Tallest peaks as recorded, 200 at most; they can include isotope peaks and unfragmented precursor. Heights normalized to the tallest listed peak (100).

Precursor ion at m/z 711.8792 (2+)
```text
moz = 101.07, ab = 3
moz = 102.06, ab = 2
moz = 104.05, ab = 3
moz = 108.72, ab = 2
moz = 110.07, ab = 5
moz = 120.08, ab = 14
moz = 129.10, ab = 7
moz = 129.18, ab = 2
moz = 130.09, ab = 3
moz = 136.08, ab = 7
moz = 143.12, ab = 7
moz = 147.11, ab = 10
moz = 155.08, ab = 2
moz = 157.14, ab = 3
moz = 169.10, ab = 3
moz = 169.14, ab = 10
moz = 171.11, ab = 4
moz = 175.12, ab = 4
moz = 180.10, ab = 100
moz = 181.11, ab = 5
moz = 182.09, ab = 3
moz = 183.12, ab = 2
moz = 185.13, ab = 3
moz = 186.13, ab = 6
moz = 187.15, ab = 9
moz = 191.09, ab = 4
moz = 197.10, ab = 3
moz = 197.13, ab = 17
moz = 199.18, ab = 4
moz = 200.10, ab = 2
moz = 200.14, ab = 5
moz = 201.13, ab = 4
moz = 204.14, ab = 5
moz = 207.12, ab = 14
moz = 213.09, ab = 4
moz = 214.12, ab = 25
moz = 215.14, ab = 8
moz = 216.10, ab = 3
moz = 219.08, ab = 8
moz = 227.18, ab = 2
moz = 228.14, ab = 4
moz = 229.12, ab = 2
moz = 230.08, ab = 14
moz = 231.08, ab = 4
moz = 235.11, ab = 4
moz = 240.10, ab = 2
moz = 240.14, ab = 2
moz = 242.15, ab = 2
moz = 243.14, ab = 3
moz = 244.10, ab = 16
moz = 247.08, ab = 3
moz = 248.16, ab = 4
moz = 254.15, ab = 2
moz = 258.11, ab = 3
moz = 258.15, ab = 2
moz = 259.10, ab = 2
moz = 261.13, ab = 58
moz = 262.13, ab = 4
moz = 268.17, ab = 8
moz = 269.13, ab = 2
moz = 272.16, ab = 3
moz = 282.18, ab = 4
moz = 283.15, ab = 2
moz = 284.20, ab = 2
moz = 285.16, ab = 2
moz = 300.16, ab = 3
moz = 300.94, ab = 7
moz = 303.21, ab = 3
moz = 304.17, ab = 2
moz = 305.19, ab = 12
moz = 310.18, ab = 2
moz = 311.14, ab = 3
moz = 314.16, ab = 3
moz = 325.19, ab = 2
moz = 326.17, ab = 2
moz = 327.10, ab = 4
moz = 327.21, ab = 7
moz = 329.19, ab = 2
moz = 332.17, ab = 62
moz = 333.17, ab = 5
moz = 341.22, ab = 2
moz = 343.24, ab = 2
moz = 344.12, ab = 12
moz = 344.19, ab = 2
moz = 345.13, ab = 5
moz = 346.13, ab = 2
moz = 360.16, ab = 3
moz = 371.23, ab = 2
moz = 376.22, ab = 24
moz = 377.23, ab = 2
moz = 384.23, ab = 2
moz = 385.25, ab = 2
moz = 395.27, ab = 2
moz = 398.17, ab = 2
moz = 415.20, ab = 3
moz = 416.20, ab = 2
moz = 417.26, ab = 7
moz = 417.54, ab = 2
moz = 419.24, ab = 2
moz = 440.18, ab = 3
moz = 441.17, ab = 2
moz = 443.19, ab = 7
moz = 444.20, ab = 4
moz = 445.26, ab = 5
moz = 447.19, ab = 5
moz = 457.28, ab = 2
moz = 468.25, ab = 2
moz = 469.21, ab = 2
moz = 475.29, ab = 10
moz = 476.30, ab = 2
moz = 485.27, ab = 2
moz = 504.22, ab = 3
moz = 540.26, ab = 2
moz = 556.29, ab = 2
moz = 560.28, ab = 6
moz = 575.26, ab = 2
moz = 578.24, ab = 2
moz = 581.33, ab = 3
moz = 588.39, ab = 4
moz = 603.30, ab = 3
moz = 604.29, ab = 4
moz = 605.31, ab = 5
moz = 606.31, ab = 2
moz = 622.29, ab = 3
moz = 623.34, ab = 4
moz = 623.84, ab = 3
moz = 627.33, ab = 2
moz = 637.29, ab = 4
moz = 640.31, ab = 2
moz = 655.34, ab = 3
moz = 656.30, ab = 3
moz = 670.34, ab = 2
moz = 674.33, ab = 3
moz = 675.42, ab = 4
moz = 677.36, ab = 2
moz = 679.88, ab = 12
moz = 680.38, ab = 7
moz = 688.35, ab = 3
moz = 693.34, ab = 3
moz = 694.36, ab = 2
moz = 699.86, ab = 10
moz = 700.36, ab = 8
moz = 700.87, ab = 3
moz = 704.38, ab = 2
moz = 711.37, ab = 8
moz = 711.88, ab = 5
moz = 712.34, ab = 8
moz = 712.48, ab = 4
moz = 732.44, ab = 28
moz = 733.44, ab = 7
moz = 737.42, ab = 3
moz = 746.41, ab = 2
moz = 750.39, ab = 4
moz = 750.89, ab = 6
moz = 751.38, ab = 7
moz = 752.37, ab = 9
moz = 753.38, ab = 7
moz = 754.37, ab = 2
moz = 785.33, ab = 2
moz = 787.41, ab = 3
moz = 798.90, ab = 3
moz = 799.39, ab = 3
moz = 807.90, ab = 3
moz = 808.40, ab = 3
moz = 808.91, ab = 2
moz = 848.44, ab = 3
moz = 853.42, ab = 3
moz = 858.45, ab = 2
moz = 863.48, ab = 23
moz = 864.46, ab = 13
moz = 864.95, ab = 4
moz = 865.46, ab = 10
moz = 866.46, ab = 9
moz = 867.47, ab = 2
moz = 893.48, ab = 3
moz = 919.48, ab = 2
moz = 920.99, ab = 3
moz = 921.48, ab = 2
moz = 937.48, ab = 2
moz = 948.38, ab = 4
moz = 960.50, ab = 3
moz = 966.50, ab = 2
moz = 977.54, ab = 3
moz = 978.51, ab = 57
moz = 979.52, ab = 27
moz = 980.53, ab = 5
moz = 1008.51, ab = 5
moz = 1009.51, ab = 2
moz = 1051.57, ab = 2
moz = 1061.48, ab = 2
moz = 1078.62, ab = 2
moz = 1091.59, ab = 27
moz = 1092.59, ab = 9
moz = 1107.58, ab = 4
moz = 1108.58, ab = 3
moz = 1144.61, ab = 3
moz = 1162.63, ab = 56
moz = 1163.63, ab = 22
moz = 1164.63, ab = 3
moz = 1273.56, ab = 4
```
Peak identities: 104.05: imm M; 129.10: y1-18; 130.09: y1-17; 143.12: VA-28 internal; 147.11: y1; 157.14: AL-28 internal; 171.11: VA internal; 183.12: SL-18 internal; 185.13: AL internal; 191.09: M(ox)A-28 internal; 197.13: b2-64; 201.13: SL internal; 219.08: M(ox)A internal; 228.14: VAG internal; 229.12: LD internal; 240.14: GSL-18 internal; 247.08: DM internal; 248.16: y2; 258.15: GSL internal; 261.13: b2; 262.13: b2 13C; 268.17: b3-64; 284.20: LVA internal; 300.16: ALD internal; 304.17: a3; 305.19: y3; 314.16: b3-18; 329.19: VAGT internal; 332.17: b3; 333.17: b3 13C; 341.22: LVAG internal; 360.16: LDM internal; 371.23: SLVA internal; 376.22: y4; 377.23: y4 13C; 417.26: a4; 445.26: b4; 447.19: M(ox)ALD internal; 457.28: y5-18; 475.29: y5; 476.30: y5 13C; 560.28: b5; 623.34: y13-64^2+; 623.84: y13-64^2+ 13C; 627.33: b6-64; 655.34: y13^2+; 679.88: p-64^2+; 680.38: p-64^2+ 13C; 711.88: p^2+; 732.44: y8; 733.44: y8 13C; 863.48: y9; 960.50: y10-18; 978.51: y10; 1091.59: y11; 1092.59: y11 13C; 1144.61: y12-18; 1162.63: y12; 1163.63: y12 13C; 1164.63: y12 13C2
Candidate: LM(ox)ALDMGSLVAGTK
Chance of being right: 0.99
Elemental formula: C60H107N15O20S2 | Calculated mass: 1421.7258 Da | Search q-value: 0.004 | Order not fixed by the main ion series: G7-L9
Probably co-isolated: DNNVLIFGEDVGK [z=2] - 204.14: y2; 230.08: b2; 303.21: y3; 344.12: b3; 443.19: b4; 864.46: y8; 977.54: y9

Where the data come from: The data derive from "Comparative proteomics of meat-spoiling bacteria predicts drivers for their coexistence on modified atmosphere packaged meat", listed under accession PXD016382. enzyme=trypsin. Spectra were recorded on Q Exactive HF-X using HCD fragmentation.